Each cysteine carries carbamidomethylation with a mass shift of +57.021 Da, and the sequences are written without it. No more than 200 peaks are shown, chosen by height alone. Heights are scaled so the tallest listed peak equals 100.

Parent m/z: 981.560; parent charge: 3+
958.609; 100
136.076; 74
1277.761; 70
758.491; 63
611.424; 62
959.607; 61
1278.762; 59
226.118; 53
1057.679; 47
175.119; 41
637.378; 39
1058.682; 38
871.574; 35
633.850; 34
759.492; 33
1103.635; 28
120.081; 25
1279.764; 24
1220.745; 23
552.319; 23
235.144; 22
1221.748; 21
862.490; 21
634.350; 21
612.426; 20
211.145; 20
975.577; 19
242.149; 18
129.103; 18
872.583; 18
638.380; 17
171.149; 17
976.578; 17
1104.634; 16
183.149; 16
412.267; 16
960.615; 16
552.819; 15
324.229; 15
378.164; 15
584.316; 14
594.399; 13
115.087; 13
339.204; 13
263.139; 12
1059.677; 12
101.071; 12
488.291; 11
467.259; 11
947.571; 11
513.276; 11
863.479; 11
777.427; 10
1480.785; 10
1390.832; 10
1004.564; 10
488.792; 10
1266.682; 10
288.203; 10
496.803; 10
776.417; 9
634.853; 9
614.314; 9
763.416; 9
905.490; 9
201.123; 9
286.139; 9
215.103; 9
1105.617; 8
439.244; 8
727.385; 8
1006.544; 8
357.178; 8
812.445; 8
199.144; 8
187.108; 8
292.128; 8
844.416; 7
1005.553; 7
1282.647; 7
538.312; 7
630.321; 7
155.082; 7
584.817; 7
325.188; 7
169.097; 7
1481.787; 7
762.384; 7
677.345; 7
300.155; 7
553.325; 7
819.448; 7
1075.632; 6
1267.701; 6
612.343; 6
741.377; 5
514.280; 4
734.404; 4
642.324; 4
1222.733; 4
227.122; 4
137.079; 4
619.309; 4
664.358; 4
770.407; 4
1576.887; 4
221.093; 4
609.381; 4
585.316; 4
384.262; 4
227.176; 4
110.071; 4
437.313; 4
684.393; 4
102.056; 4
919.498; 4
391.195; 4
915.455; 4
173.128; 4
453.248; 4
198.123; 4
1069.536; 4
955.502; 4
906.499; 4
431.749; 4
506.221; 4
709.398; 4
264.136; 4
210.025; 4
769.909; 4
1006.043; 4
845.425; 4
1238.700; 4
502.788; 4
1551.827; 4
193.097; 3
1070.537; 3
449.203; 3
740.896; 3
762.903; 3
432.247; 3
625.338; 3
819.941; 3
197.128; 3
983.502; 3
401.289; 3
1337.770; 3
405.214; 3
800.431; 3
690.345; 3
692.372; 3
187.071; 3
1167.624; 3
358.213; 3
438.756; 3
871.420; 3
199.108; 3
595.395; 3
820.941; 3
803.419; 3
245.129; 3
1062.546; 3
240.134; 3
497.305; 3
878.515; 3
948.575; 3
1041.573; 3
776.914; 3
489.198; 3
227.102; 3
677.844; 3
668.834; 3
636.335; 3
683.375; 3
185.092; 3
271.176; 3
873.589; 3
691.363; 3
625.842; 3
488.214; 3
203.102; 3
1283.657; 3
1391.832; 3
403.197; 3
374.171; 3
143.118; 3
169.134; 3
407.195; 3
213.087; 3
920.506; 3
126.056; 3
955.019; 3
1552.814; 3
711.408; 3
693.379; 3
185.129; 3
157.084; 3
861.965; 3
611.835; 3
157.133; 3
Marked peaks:
958.609 → y8
136.076 → imm(Y)
1277.761 → y11
758.491 → y6
611.424 → y5
959.607 → y8 iso1
1278.762 → y11 iso1
226.118 → PQ internal
1057.679 → y9
175.119 → y1
637.378 → b6
1058.682 → y9 iso1
871.574 → y7
633.850 → b11^2
759.492 → y6 iso1
1103.635 → b10
120.081 → imm(F)
1279.764 → y11 iso2
1220.745 → y10
552.319 → b10^2
235.144 → YV-28 internal
1221.748 → y10 iso1
862.490 → b8
634.350 → b11^2 iso1
612.426 → y5 iso1
211.145 → PL internal
975.577 → b9
242.149 → QL internal
872.583 → y7 iso1
638.380 → b6 iso1
171.149 → a2
976.578 → b9 iso1
1104.634 → b10 iso1
183.149 → PL-28 internal
412.267 → b4
960.615 → y8 iso2
552.819 → b10^2 iso1
324.229 → PLL internal
378.164 → YVD internal
594.399 → y5-17
339.204 → PQL internal
263.139 → YV internal
1059.677 → y9 iso2
101.071 → imm(Q)
488.291 → b9^2
467.259 → QPQL internal
1480.785 → b13
488.792 → b9^2 iso1
288.203 → y2
776.417 → b14^2
634.853 → b11^2 iso2
201.123 → SL internal
286.139 → VDA internal
215.103 → VD internal
439.244 → GRPQ internal
357.178 → DALG internal
199.144 → b2
187.108 → VS internal
292.128 → QY internal
630.321 → PQLQY internal
169.097 → VS-18 internal
1481.787 → b13 iso1
300.155 → DAL internal
553.325 → b10^2 iso2
1075.632 → a10
227.122 → PQ internal iso1
137.079 → imm(Y) iso1
221.093 → GY internal
609.381 → a6
384.262 → y3-17
227.176 → LL internal
437.313 → PLLL internal
391.195 → QYV internal
173.128 → SL-28 internal
198.123 → b4-17^2
431.749 → b8^2
264.136 → QY-28 internal
1551.827 → b14
193.097 → GY-28 internal
449.203 → YVDA internal
740.896 → b13^2
432.247 → b8^2 iso1
625.338 → b11-17^2
401.289 → y3
405.214 → LQY internal
692.372 → PQPQLQ internal
187.071 → DA internal
358.213 → LFP internal
245.129 → FP internal
776.914 → b14^2 iso1
271.176 → y2-17
873.589 → y7 iso2
625.842 → b11-17^2 iso1
407.195 → GYVS internal
693.379 → PQPQLQ internal iso1
185.129 → AL internal
157.133 → AL-28 internal
Leading candidate: VVGRPQPQLQYVDALGYVSLFPLLLR selected as M+1
Confidence: highly likely, 90%
Next best: none in contention
Formula: C139H221N35O35
Backbone bonds with an ion: 19 of 25
Source protein: Mannosyl-oligosaccharide glucosidase (MOGS, Q13724)
Residues: 675-700
Observed mass: 2941.658 Da (M+1 peak)
Residues the ladder does not order: G3-R4, P5-Q6, P7-Q8, V12-D13, P22-L23

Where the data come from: Organism: Homo sapiens. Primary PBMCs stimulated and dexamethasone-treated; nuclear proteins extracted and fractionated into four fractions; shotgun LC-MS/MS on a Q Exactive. The sample: material: peripheral blood mononuclear cells; treatment: inflammatory stimulation plus dexamethasone; extract: nuclear proteins; method: Q Exactive LC-MS/MS. Peptides were generated by digestion with trypsin. These are HCD spectra.